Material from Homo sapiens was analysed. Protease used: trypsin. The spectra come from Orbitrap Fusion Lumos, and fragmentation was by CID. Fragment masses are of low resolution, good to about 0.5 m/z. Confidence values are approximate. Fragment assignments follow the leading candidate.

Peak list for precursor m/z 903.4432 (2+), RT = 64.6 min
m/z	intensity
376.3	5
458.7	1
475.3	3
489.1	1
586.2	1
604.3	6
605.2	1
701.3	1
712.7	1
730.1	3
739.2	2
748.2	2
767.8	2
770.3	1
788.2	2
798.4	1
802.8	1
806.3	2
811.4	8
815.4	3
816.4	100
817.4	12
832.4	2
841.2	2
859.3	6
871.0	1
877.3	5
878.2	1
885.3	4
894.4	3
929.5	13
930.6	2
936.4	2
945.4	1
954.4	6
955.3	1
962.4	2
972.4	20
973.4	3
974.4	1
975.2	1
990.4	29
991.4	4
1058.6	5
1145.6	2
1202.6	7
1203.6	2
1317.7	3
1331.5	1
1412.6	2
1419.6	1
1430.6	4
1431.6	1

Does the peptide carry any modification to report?
Yes, record carbamidomethylation on C5 and a TMT 6/10/11-plex tag on K15.

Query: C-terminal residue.
Lysine, K.

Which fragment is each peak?
| m/z | ion |
|---|---|
| 376.3 | y1 +K(tmt) |
| 475.3 | y2 +V |
| 816.4 | y5 +PDE |
| 929.5 | y6 +I |
| 1058.6 | y7 +E |
| 1317.7 | y10 +DGS |
| 767.8 | y12(2+) +GC(cam) |
| 811.4 | y13(2+) +S |
| 877.3 | b9 |
| 990.4 | b10 +I |
| 1331.5 | b13 +PDE |
| 1430.6 | b14 +V |
| 859.3 | b9-H2O |
| 972.4 | b10-H2O |
| 1412.6 | b14-H2O |
| 962.4 | a10 |
| 894.4 | prec-H2O(2+) |
| 817.4 | y5 isotope |
| 878.2 | b9 isotope |
| 930.6 | y6 isotope |
| 973.4 | b10-H2O isotope |
| 991.4 | b10 isotope |
| 1431.6 | b14 isotope |

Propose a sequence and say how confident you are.
LASGC(cam)DGSEIPDEVK(tmt) (99%)

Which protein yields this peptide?
STE20/SPS1-related proline-alanine-rich protein kinase (STK39, Q9UEW8), residues 521 to 535.

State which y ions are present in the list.
y1, y2, y5, y6, y7, y10, y12 and y13.